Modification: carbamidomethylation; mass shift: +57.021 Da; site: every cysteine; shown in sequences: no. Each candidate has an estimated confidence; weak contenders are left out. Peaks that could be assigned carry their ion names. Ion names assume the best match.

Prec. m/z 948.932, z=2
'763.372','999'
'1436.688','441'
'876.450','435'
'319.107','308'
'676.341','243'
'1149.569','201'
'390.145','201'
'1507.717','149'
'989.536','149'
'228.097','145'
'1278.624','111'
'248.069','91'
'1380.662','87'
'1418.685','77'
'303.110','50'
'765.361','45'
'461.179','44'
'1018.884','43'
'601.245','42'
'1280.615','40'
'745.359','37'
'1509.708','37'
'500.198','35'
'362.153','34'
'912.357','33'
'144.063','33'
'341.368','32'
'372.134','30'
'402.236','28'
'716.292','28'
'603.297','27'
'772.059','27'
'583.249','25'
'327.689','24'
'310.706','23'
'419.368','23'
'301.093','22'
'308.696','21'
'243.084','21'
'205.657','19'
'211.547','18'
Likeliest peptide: not identified

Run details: Sampled organism(s): Homo sapiens. Digestion: trypsin. Tandem mass spectra were obtained on Q Exactive.